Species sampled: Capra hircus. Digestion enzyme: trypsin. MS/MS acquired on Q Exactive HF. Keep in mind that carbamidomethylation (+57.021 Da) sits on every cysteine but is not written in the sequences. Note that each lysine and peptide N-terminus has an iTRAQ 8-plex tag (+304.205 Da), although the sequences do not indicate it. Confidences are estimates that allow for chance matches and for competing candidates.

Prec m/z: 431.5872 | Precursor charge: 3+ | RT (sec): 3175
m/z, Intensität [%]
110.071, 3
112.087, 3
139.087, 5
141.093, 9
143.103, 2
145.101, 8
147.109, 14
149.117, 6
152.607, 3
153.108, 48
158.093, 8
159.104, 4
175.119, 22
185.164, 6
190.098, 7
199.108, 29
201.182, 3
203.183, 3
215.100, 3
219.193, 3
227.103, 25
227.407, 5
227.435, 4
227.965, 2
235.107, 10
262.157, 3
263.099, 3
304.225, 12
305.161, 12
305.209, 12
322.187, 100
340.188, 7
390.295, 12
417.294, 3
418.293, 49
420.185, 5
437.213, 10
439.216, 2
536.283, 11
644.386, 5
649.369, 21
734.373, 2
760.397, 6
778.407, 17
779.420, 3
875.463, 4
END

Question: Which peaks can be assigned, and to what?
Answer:
| m/z | ion |
|---|---|
| 112.087 | immonium R-NH3 |
| 158.093 | y1-NH3+ |
| 175.119 | y1+ |
| 199.108 | int(PE-CO) |
| 215.100 | int(VD) |
| 227.103 | int(PE) |
| 305.161 | y2-NH3+ |
| 322.187 | y2+ |
| 340.188 | int(PEL) |
| 418.293 | b1+ |
| 420.185 | y3-NH3+ |
| 437.213 | y3+ |
| 536.283 | y4+ |
| 644.386 | b3+ |
| 649.369 | y5+ |
| 760.397 | y6-H2O+ |
| 778.407 | y6+ |
| 875.463 | y7+ |

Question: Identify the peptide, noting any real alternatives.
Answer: LPELVDFR - 99%

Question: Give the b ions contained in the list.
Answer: b1 and b3.